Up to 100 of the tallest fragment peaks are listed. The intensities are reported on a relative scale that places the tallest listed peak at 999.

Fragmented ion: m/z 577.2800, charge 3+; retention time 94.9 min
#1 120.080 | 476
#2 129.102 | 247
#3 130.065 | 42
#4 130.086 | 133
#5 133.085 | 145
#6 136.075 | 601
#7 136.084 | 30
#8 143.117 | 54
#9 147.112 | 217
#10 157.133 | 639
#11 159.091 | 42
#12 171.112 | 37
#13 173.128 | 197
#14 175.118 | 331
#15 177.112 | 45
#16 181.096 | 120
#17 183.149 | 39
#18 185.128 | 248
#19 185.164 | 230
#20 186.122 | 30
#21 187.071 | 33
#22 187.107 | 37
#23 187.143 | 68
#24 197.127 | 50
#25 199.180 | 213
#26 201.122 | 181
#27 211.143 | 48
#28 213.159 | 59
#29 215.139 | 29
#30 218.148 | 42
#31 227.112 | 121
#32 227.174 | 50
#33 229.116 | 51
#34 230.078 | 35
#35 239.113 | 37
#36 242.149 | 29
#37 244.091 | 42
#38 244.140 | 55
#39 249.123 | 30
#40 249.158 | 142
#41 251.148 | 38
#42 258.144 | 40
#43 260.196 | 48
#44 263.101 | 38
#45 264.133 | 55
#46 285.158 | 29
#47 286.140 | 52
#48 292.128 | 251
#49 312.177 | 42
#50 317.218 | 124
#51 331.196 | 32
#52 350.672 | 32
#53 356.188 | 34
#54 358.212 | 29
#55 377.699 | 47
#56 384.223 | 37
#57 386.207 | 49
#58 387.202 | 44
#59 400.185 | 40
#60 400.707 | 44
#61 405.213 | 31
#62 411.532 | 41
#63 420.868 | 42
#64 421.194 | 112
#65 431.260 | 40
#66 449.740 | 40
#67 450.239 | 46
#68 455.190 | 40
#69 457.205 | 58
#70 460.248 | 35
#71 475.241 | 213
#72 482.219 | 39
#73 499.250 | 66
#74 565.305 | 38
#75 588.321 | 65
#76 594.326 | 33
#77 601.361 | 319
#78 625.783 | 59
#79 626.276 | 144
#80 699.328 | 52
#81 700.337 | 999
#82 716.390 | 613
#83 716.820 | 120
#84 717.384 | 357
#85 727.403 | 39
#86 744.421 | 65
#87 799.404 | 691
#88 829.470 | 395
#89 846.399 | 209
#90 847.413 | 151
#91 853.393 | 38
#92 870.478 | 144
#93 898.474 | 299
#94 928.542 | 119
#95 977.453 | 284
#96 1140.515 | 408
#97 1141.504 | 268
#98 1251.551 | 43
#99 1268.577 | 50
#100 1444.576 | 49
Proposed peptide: AIIYQYMEEIYHR selected as M+1
Assignment confidence: 0.65
Could also be: AIIYQ(+0.98)YMEEIYHR, probability 0.20
Organism: Homo sapiens; Observed mass: 1728.818 Da (M+1 peak)
Peaks accounted for, taking the likeliest candidate: immonium Y 136.075, a2 157.133, y1 175.118, b2 185.128, y2 312.177, y5-NH3++ 350.672, internal IYQ 405.213, internal YQY 455.190, y3 475.241, y4 588.321, y9-H2O++ 625.783, y9-NH3++ 626.276, y5-NH3 700.337, y6 846.399, y7 977.453, y8 1140.515, b9 1141.504, y9-NH3 1251.551, y9 1268.577

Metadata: Sampled organism(s): Homo sapiens. Conditions of this sample: run type: fraction series; strain: HEK293; material: cells; dose: 1 mg peptide; fraction: 03. The enzyme used for digestion was trypsin. Ion dissociation was performed by HCD.